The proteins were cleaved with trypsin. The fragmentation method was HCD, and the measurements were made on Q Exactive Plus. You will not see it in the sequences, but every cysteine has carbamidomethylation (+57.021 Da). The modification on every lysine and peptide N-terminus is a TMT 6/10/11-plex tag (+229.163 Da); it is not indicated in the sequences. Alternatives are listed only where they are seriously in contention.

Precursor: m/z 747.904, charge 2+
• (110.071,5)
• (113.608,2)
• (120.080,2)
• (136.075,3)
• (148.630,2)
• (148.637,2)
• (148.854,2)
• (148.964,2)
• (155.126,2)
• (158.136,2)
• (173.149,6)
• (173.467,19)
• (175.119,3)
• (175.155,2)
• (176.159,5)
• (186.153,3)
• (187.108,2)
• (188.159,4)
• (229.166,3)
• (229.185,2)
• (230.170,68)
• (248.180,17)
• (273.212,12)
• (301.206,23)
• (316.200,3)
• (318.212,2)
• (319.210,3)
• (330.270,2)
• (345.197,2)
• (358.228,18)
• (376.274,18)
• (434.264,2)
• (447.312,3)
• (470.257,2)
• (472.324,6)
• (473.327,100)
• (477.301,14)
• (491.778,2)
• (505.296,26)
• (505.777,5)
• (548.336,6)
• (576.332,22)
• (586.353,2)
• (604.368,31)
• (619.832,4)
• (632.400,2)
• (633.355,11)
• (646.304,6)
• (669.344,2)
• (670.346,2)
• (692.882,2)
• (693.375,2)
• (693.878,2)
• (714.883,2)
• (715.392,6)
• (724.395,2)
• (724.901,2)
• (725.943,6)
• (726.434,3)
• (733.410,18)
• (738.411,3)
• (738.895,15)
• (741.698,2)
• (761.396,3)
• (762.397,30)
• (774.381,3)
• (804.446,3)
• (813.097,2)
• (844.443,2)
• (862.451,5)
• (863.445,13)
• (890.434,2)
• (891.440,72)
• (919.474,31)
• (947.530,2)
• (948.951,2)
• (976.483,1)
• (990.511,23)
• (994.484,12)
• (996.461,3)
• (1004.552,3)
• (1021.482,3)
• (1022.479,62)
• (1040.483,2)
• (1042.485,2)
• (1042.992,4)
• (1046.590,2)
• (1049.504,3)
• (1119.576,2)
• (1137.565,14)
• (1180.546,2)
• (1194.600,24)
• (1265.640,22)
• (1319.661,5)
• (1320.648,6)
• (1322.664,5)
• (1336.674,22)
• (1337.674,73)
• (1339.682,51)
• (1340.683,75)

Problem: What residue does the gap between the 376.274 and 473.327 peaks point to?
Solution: The gap equals 97.053 and corresponds to proline (P), which has a residue mass of 97.053.

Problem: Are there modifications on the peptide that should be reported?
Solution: No modifications to list.

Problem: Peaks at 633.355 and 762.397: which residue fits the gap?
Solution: Spacing 129.042 -> glutamate (E), residue mass 129.043.

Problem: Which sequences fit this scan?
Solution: AGFAGEEMPK
Estimated probability: 0.99
Alternatives: -

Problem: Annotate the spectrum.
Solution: 120.080 = immonium F | 230.170 = cleaved tag | 273.212 = a1 | 301.206 = b1 | 358.228 = b2 | 376.274 = y1 | 473.327 = y2 | 477.301 = a3 | 505.296 = b3 | 548.336 = a4 | 576.332 = b4 | 586.353 = y3-H2O | 604.368 = y3 | 633.355 = b5 | 733.410 = y4 | 738.895 = parent-H2O²⁺ | 762.397 = b6 | 844.443 = y5-H2O | 862.451 = y5 | 863.445 = a7 | 891.440 = b7 | 919.474 = y6 | 990.511 = y7 | 994.484 = a8 | 1022.479 = b8 | 1119.576 = y8-H2O | 1194.600 = y9

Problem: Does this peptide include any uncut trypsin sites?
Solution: No missed sites.

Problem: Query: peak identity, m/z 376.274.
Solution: m/z 376.274 represents y1, namely the last residue (K), charge 1+.